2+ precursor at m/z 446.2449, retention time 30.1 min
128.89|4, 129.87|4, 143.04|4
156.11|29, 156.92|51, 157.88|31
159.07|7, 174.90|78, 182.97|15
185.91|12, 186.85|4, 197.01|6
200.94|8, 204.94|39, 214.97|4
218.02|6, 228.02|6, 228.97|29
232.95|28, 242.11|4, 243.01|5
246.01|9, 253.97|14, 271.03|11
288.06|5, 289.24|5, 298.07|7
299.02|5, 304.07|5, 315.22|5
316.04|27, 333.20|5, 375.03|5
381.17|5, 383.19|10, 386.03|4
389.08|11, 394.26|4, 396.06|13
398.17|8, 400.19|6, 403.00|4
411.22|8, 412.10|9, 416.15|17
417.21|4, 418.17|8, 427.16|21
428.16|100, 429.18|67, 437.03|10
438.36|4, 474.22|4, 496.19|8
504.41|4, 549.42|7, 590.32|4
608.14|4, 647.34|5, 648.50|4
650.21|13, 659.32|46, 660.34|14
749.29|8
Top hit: TMYIVKH, probability 95%
Molecular formula: C41H66N10O10S
Calculated monoisotopic mass: 890.4684 Da
Bond coverage: 4 of 6
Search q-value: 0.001
Species: Escherichia coli
Explained peaks: 659.32 = y5; 204.94 = a2; 156.11 = y1; 232.95 = b2; 660.34 = y5 M+1; 396.06 = b3; 383.19 = y3; 437.03 = parent-H2O^2; 496.19 = y4; 214.97 = b2-H2O; 590.32 = b5-H2O

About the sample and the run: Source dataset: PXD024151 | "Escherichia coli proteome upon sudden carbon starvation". The sample is from Escherichia coli. The sample: material: cells. The digestion used trypsin. Spectra from LTQ Orbitrap Elite, fragmentation method CID. The fragment scans are low resolution (about ±0.5 m/z).